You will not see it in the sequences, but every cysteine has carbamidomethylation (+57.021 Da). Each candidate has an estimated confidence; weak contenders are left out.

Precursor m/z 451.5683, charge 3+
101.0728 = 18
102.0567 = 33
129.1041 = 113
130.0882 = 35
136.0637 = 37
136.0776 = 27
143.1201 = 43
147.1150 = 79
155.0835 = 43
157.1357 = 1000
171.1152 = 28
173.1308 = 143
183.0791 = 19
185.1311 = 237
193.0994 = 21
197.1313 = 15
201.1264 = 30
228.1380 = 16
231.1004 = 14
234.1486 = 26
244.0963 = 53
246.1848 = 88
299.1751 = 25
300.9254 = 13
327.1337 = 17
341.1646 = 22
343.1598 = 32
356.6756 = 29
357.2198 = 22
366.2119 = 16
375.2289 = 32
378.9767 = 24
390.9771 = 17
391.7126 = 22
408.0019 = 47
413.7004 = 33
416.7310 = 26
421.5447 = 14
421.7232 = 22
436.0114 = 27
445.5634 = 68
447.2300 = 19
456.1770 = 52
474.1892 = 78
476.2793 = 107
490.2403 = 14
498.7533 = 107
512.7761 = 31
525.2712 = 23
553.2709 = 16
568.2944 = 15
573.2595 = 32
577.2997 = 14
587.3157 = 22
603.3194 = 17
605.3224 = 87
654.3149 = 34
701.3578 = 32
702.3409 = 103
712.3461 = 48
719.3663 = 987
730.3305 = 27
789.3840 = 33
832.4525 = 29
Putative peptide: QAELEKEYQSK
Match probability: 90%
PTMs: none
Elemental formula: C58H93N15O22
Calculated monoisotopic mass: 1351.6620 Da
Error: +15.6 ppm
Share of listed intensity explained: 13%
Cleavages seen: 7 of 10
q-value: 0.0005
Protein match: Uncharacterized protein (RAK27_16430, A0AAW9K386)
Protein positions: 60-70
Residues whose order the peaks leave open: Q1-A2, L4-E5, Y8-Q9
Peaks accounted for: [(129.1041, "y1-H2O"), (147.1150, "y1"), (445.5634, "precursor-H2O+++"), (130.0882, "y1-NH3"), (654.3149, "y5"), (102.0567, "imm. E"), (512.7761, "y8++"), (136.0776, "imm. Y"), (234.1486, "y2"), (525.2712, "y4"), (391.7126, "y6++"), (447.2300, "y7-H2O++"), (183.0791, "b2-NH3"), (101.0728, "a1"), (553.2709, "b5-H2O"), (568.2944, "y9-H2O++"), (577.2997, "y9++")]
Another precursor seems to contribute: AINETEVK (2+), giving b2 185.1311, y2 246.1848, b3 299.1751, y3 375.2289, y4 476.2793, y5 605.3224, y6 719.3663, y7 832.4525

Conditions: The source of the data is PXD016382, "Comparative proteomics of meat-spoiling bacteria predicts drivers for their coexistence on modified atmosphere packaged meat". Experimental condition: material: bacterial cells; medium: meat simulation medium; time: exponential growth phase. Cleaved with trypsin. Instrument: Q Exactive HF-X; fragmentation: HCD.